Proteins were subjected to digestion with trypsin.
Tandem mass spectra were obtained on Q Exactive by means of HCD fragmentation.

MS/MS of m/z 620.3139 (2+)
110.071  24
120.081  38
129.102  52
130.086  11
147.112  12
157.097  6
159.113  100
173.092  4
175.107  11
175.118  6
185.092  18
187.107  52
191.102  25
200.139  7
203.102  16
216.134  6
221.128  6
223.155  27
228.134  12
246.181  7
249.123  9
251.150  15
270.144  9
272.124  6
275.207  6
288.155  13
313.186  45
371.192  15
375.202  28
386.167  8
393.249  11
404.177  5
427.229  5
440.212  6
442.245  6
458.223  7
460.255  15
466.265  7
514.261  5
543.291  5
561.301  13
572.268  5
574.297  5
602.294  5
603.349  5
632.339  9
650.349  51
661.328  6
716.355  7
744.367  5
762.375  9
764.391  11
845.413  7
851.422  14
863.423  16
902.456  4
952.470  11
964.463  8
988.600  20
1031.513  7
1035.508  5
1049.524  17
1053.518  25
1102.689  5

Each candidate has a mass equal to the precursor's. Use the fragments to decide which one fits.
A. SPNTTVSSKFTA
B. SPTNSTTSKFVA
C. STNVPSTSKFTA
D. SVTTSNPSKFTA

Choose D, SVTTSNPSKFTA.

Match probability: 99%
Identified fragments: 191.102 y(2)+, 466.265 y(4)+, 650.349 y(6)+, 764.391 y(7)+, 851.422 y(8)+, 952.470 y(9)+, 1053.518 y(10)+, 187.107 b(2)+, 288.155 b(3)+, 902.456 b(9)+, 1049.524 b(10)+, 173.092 y(2)-H2O+, 632.339 y(6)-H2O+, 1035.508 y(10)-H2O+, 270.144 b(3)-H2O+, 371.192 b(4)-H2O+, 458.223 b(5)-H2O+, 572.268 b(6)-H2O+, 1031.513 b(10)-H2O+, 159.113 a(2)+, 157.097 PS-CO internal, 175.107 TT-CO internal, 185.092 PS internal, 203.102 TT internal, 216.134 SK internal, 221.128 FT-CO internal, 249.123 FT internal, 313.186 PSK internal, 386.167 SNPS internal, 404.177 TTSN internal, 427.229 NPSK internal, 460.255 PSKF internal, 561.301 PSKFT internal, 120.081 immonium F